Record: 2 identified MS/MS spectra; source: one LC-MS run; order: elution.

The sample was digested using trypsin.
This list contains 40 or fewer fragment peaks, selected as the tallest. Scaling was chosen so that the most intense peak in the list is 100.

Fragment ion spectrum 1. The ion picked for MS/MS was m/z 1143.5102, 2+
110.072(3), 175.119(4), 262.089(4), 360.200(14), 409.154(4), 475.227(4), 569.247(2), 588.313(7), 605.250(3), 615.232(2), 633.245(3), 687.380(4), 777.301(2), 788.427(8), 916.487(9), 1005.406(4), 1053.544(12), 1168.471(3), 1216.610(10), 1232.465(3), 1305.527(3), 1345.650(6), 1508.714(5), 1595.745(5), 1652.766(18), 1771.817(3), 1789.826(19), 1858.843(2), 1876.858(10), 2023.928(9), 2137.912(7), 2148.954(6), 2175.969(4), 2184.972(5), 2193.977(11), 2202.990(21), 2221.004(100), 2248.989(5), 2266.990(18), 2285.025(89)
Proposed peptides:
* M[Oxidation]NFSHGSYEYHQTVLDNAR picked at isotope +1 (0.99)
Modifications: oxidation on M1 | Matched intensity: 41% | Backbone bonds with an ion: 16 of 18 | Neutral mass: 2285.006 Da (M+1 peak)
Peak assignments:
| m/z | ion |
|---|---|
| 110.072 | H immonium |
| 175.119 | y1 |
| 262.089 | b2 |
| 360.200 | y3 |
| 409.154 | b3 |
| 475.227 | y4 |
| 569.247 | b5-CH4SO |
| 588.313 | y5 |
| 605.250 | a5 |
| 615.232 | b5-H2O |
| 633.245 | b5 |
| 687.380 | y6 |
| 777.301 | b7 |
| 788.427 | y7 |
| 916.487 | y8 |
| 1005.406 | b9-CH4SO |
| 1053.544 | y9 |
| 1168.471 | b10-CH4SO |
| 1216.610 | y10 |
| 1232.465 | b10 |
| 1305.527 | b11-CH4SO |
| 1345.650 | y11 |
| 1508.714 | y12 |
| 1595.745 | y13 |
| 1652.766 | y14 |
| 1771.817 | y15-H2O |
| 1789.826 | y15 |
| 1858.843 | y16-H2O |
| 1876.858 | y16 |
| 2023.928 | y17 |

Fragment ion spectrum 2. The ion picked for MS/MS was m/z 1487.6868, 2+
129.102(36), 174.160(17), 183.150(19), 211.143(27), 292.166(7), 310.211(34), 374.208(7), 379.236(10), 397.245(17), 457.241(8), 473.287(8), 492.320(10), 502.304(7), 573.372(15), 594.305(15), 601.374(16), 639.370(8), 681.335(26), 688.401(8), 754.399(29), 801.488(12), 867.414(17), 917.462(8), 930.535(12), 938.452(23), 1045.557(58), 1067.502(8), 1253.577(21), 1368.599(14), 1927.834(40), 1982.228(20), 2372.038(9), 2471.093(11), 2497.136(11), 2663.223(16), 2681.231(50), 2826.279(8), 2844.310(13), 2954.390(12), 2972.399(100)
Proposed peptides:
* KYPIVSIEDPFAEDDWEAWSHFYK picked at isotope +2 (0.99)
Modifications: none | Matched intensity: 82% | Backbone bonds with an ion: 18 of 23 | Neutral mass: 2973.359 Da (M+2 peak)
Peak assignments:
| m/z | ion |
|---|---|
| 129.102 | y1-H2O |
| 183.150 | internal-PI-CO |
| 211.143 | internal-PI |
| 292.166 | b2 |
| 310.211 | internal-PIV |
| 374.208 | internal-YPI |
| 397.245 | internal-PIVS |
| 457.241 | y3 |
| 502.304 | b4 |
| 594.305 | y4 |
| 601.374 | b5 |
| 639.370 | internal-PIVSIE |
| 681.335 | y5 |
| 688.401 | b6 |
| 801.488 | b7 |
| 867.414 | y6 |
| 930.535 | b8 |
| 938.452 | y7 |
| 1045.557 | b9 |
| 1067.502 | y8 |
| 1253.577 | y9 |
| 1368.599 | y10 |
| 1927.834 | y15 |
| 2372.038 | y19 |
| 2471.093 | y20 |
| 2663.223 | b22 |
| 2681.231 | y22 |
| 2826.279 | b23 |
| 2844.310 | y23 |
| 2972.399 | precursor |